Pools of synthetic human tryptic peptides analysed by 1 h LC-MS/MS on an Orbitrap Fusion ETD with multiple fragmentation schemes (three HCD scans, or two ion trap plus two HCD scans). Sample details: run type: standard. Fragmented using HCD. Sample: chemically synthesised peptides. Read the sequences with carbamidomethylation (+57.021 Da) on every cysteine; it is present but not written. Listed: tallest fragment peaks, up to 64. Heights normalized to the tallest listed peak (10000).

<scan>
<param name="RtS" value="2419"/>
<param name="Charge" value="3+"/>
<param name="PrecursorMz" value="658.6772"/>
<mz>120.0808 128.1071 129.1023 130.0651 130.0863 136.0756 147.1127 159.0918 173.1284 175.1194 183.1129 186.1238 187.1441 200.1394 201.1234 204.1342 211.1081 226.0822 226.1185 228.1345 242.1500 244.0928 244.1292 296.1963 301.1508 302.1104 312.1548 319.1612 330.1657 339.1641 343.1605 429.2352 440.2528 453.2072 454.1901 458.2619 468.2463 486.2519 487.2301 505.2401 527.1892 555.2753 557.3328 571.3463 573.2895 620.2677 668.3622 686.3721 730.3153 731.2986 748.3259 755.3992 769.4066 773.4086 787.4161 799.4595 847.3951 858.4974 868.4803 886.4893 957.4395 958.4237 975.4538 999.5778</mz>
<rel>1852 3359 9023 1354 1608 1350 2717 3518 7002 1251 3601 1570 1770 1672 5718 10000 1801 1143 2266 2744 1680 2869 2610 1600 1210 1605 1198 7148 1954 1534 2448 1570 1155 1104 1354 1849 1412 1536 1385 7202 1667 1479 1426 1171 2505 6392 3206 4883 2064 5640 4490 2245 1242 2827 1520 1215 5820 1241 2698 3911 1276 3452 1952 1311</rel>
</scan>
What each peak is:
ion	m/z
y1 +K	147.1127
y2 +G	204.1342
y3 +D	319.1612
y4 +W	505.2401
y5 +D	620.2677
y6 +Q	748.3259
y7 +V	847.3951
y8 +Q	975.4538
b2 +VT	201.1234
b4 +LD	429.2352
b5 +K	557.3328
b6 +E	686.3721
b7 +S	773.4086
b8 +L	886.4893
b9 +I	999.5778
y1-H2O	129.1023
y1-NH3	130.0863
y2-H2O	186.1238
y3-H2O	301.1508
y4-H2O	487.2301
y6-H2O	730.3153
y6-NH3	731.2986
y8-H2O	957.4395
y8-NH3	958.4237
b2-H2O	183.1129
b3-H2O	296.1963
b6-H2O	668.3622
b7-H2O	755.3992
b8-H2O	868.4803
a2	173.1284
a8	858.4974
int. QV-CO	200.1394
int. QV	228.1345
int. IQ	242.1500
int. QD	244.0928
int. DK	244.1292
int. TLD-H2O	312.1548
int. TLD	330.1657
int. VQD	343.1605
int. TLDK	458.2619
imm(W)	159.0918
Assignment: VTLDKESLIQVQDWDGK, probability 0.99
PTMs: none; Formula: C87H140N22O30; Matched intensity: 79%; Bonds covered: 14 of 16; Residues whose order the peaks leave open: V1-T2, L3-D4